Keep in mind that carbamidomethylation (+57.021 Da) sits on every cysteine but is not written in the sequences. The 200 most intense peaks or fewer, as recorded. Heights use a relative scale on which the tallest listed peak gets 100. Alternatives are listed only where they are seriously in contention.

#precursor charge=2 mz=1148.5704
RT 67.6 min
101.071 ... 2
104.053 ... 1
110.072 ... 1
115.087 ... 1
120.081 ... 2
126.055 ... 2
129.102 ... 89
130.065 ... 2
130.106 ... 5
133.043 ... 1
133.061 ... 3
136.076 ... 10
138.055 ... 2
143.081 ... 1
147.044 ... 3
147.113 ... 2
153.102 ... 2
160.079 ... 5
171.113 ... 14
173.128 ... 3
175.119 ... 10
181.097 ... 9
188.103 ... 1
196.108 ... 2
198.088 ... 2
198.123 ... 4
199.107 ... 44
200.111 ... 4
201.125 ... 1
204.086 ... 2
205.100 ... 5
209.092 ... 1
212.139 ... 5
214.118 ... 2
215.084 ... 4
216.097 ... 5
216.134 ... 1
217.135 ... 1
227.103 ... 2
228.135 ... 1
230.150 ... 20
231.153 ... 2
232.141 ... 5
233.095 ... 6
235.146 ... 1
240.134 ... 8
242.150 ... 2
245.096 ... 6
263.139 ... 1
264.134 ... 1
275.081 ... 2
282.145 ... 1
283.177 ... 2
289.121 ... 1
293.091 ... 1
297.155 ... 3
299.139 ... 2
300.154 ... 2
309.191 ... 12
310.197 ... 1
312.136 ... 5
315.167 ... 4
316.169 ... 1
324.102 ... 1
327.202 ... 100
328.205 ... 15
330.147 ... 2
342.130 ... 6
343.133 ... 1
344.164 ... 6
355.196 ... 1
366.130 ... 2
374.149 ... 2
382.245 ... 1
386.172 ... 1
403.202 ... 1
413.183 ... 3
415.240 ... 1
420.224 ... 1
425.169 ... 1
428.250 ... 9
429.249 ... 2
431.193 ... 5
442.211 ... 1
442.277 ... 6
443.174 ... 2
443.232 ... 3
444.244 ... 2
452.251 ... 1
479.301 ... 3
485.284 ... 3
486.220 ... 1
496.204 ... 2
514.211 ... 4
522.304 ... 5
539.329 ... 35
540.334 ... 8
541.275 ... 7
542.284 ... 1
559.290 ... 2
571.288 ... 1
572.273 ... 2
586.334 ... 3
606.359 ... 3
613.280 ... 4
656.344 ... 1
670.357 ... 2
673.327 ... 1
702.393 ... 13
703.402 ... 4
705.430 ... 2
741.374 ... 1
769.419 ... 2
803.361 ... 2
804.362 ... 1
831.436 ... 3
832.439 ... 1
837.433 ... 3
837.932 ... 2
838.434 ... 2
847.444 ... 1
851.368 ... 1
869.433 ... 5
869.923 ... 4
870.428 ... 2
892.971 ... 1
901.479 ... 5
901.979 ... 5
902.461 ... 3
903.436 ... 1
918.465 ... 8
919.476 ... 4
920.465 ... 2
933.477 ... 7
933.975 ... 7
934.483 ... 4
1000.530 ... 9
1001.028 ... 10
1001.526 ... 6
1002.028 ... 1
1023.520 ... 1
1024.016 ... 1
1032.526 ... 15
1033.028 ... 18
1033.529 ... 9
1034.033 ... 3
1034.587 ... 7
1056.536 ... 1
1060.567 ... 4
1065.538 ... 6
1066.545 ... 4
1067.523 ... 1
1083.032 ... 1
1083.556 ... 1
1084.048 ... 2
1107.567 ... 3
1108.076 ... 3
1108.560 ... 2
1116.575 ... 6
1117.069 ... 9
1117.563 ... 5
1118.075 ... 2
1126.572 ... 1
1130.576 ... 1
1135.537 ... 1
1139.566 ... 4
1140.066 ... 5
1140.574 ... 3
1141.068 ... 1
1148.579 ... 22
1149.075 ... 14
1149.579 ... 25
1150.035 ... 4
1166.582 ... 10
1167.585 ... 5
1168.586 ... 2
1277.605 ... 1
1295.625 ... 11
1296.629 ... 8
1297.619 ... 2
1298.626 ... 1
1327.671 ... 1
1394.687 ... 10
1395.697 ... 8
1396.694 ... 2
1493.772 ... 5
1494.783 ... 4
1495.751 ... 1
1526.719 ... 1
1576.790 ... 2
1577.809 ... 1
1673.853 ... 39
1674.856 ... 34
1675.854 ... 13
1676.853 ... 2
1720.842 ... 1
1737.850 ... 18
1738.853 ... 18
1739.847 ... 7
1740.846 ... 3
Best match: MTPTKPM[Oxidation]VVETFSEYPPLGR 99%
Calculated monoisotopic mass: 2295.1279 Da
Mass error: -0.7 ppm
Matched intensity: 59%
Backbone bonds with an ion: 17 of 19
Precursor neutral mass: 2295.126 Da
Residues the ladder does not order: M1-T2, P17-L18
Annotation:
104.053 → imm(M)
120.081 → imm(F)
136.076 → imm(Y)
175.119 → y1
205.100 → a2
215.084 → b2-H2O
232.141 → y2
233.095 → b2
282.145 → int(TPT-H2O)
300.154 → int(TPT)
309.191 → int(PTK-H2O)
310.197 → int(PTK-H2O) M+1
312.136 → b3-H2O
327.202 → int(PTK)
328.205 → int(PTK) M+1
330.147 → b3
344.164 → int(PM[Oxidation]V)
403.202 → a4
413.183 → b4-H2O
428.250 → int(TPTK)
429.249 → int(TPTK) M+1
431.193 → b4
442.277 → y4
443.232 → int(PM[Oxidation]VV)
522.304 → y5-NH3
539.329 → y5
540.334 → y5 M+1
541.275 → b5-H2O
559.290 → b5
571.288 → int(PTKPM[Oxidation])
572.273 → int(PM[Oxidation]VVE)
656.344 → b6
670.357 → int(PTKPM[Oxidation]V)
702.393 → y6
703.402 → y6 M+1
831.436 → y7
832.439 → y7 M+1
837.433 → y15-CH4SO++
837.932 → y15-CH4SO++ M+1
838.434 → y15-CH4SO++ M+2
869.433 → y15++
901.479 → y16-CH4SO++
901.979 → y16-CH4SO++ M+1
918.465 → y8
919.476 → y8 M+1
933.477 → y16++
933.975 → y16++ M+1
934.483 → y16++ M+2
1000.530 → y18-CH4SO++
1001.028 → y18-CH4SO++ M+1
1001.526 → y18-CH4SO++ M+2
1002.028 → y18-CH4SO++ M+3
1023.520 → y18-H2O++
1024.016 → y18-H2O++ M+1
1032.526 → y18++
1033.028 → y18++ M+1
1033.529 → y18++ M+2
1034.033 → y18++ M+3
1065.538 → y9
1066.545 → y9 M+1
1116.575 → prec-CH4SO++
1117.069 → prec-CH4SO++ M+1
1117.563 → prec-CH4SO++ M+2
1118.075 → prec-CH4SO++ M+3
1139.566 → prec-H2O++
1140.066 → prec-H2O++ M+1
1140.574 → prec-H2O++ M+2
1141.068 → prec-H2O++ M+3
1166.582 → y10
1167.585 → y10 M+1
1168.586 → y10 M+2
1277.605 → y11-H2O
1295.625 → y11
1296.629 → y11 M+1
1394.687 → y12
1395.697 → y12 M+1
1396.694 → y12 M+2
1493.772 → y13
1494.783 → y13 M+1
1576.790 → y14-CH4SO
1673.853 → y15-CH4SO
1674.856 → y15-CH4SO M+1
1675.854 → y15-CH4SO M+2
1676.853 → y15-CH4SO M+3
1737.850 → y15
1738.853 → y15 M+1
1739.847 → y15 M+2
1740.846 → y15 M+3

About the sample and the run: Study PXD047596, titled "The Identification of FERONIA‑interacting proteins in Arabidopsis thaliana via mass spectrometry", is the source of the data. Organism(s): Arabidopsis thaliana. The study aims to identify proteins that interact with the receptor-like kinase FERONIA in Arabidopsis thaliana. Proteins were immunoprecipitated from FER-GFP transgenic plants and compared with a GFP control pull-down by mass spectrometry. Digestion was done with trypsin. Instrument used: Q Exactive HF-X. Fragmentation used: HCD.